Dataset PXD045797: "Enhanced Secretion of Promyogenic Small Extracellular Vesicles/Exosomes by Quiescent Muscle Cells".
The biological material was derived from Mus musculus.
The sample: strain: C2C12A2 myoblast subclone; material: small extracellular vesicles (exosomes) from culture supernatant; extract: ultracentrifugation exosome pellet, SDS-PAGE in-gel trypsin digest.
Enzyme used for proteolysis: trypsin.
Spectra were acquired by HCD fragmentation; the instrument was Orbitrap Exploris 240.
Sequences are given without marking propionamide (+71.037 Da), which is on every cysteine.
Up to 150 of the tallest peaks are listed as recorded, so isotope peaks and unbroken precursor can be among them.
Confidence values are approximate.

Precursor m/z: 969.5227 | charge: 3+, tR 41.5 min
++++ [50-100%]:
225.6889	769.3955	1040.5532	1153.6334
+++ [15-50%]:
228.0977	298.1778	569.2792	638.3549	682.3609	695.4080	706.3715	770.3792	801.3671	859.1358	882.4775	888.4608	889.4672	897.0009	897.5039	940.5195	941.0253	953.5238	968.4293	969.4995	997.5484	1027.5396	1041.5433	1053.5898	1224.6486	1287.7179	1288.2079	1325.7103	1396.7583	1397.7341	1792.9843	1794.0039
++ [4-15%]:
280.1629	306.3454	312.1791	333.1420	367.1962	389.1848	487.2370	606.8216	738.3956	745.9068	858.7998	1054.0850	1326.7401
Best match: SSASPTGNVLLSPLSVATALSALSLGAEHR
Confidence: 99%
Alternative assignments: nothing close
PTMs: none; Chemical formula: C125H212N36O43; Calculated mass: 2905.5509 Da; Precursor error: -1.6 ppm; Explained intensity: 61%; Cleavages seen: 15 of 29; Protein: Pigment epithelium-derived factor (Serpinf1, P97298); Location: 69-98; Protein's organism: Mus musculus; Neutral mass: 2905.546 Da
Peak labels: [(1040.5532, "y(10)"), (769.3955, "y(7)"), (1153.6334, "y(11)"), (882.4775, "y(8)"), (953.5238, "y(9)"), (1053.5898, "y(21)++"), (569.2792, "y(5)"), (1396.7583, "y(14)"), (1325.7103, "y(13)"), (940.5195, "y(19)++"), (897.0009, "y(18)++"), (1224.6486, "y(12)"), (1792.9843, "y(18)"), (228.0977, "b(3)-H2O"), (1287.7179, "y(26)++"), (941.0253, "y(19)++ 13C"), (1027.5396, "b(11)"), (298.1778, "internal-LSP"), (682.3609, "y(6)"), (897.5039, "y(18)++ 13C"), (801.3671, "b(9)"), (333.1420, "b(4)"), (1054.0850, "y(21)++ 13C"), (312.1791, "y(2)")]